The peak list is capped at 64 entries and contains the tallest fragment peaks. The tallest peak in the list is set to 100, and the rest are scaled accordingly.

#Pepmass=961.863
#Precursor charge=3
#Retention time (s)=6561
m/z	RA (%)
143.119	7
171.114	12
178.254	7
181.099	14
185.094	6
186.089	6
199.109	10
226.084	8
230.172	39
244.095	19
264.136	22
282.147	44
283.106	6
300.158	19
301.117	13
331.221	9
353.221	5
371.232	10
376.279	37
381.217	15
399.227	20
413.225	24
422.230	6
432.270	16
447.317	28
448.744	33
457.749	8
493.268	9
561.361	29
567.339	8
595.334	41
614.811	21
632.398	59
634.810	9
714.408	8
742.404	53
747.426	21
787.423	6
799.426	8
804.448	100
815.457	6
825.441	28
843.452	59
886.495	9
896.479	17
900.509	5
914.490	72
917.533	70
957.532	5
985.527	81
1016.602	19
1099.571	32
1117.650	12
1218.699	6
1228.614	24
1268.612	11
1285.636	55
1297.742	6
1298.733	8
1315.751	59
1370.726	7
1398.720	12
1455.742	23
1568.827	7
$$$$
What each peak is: 376.279: y1 | 447.317: y2 | 561.361: y3 | 632.398: y4 | 747.426: y5 | 804.448: y6 | 917.533: y7 | 1016.602: y8 | 1117.650: y9 | 1218.699: y10 | 1315.751: y11 | 331.221: b1 | 432.270: b2 | 595.334: b3 | 742.404: b4 | 843.452: b5 | 914.490: b6 | 985.527: b7 | 1099.571: b8 | 1228.614: b9 | 1285.636: b10 | 1398.720: b11 | 1455.742: b12 | 1568.827: b13 | 787.423: y6-17 | 900.509: y7-17 | 1297.742: y11-18 | 1298.733: y11-17 | 825.441: b5-18 | 896.479: b6-18 | 1268.612: b10-17 | 567.339: a3 | 714.408: a4 | 815.457: a5 | 886.495: a6 | 957.532: a7 | 1370.726: a11 | 143.119: internal GI-28 | 171.114: internal GI | 181.099: internal PT-18 | 186.089: internal AN | 199.109: internal PT | 226.084: internal NE-18 | 244.095: internal NE | 282.147: internal EGI-18 | 283.106: internal NEG-18 | 300.158: internal EGI | 301.117: internal NEG | 371.232: internal TVIG | 399.227: internal PTTV | 230.172: intact tag
Candidate: [+229.1629]-TTYFTAANEGIGLPTTVIGDANAK[+229.1629] [0.99]
Monoisotopic mass: 2882.5431 Da | Matched intensity: 88% | Backbone bonds with an ion: 23 of 23 | Protein match: Basic membrane lipoprotein (Dhaf_2259, B8FSS9) | Residues: 312-335 | Precursor neutral mass: 2882.567 Da | Peptide ends: one end was not made by the enzyme

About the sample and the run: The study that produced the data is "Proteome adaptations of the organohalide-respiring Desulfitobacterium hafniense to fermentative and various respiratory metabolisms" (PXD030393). Sample source (organism): Desulfitobacterium hafniense DCB-2. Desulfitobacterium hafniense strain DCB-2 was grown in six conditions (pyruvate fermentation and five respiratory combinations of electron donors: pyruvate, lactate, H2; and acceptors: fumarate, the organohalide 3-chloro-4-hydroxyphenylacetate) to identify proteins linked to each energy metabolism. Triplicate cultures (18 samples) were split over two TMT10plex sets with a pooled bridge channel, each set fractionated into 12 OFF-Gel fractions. The sample: strain: DCB-2; material: cells; extract: OFF-Gel peptide fraction; fraction: 02. Proteolysis: trypsin. The fragmentation method was HCD, and the measurements were made on Orbitrap Fusion Lumos.